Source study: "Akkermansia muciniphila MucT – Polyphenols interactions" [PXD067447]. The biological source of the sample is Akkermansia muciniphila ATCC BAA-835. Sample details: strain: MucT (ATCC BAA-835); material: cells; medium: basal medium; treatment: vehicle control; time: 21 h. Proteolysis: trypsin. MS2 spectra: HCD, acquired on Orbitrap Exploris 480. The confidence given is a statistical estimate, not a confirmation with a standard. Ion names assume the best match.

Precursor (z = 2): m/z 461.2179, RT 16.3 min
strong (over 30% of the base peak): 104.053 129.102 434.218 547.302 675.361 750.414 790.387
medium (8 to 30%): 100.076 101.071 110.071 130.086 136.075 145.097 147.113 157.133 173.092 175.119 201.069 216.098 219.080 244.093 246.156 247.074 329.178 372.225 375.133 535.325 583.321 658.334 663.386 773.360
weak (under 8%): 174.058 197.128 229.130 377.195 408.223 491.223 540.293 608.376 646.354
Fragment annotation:
ion	m/z
y1 +R	175.119
y2 +A	246.156
y3 +M	377.195
y4 +G	434.218
y5 +L	547.302
y6 +Q	675.361
y7 +D	790.387
b2 +MD	247.074
b3 +Q	375.133
y2-NH3	229.130
y6-NH3	658.334
y7-NH3	773.360
a2	219.080
internal DQ-CO	216.098
internal DQ	244.093
imm. Q	101.071
imm. M	104.053
Peptide call: MDQLGMAR
Chance of being right: 99%
Modified residues: none; Calculated monoisotopic mass: 920.4208 Da; Share of listed intensity explained: 63%; Bonds covered: 7 of 7; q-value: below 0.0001; Protein: FeS assembly ATPase SufC (Amuc_0487, B2UNV5); Position in protein: 127-134; Taxon: Akkermansia muciniphila; Precursor neutral mass: 920.421 Da; Order not shown by the fragments: none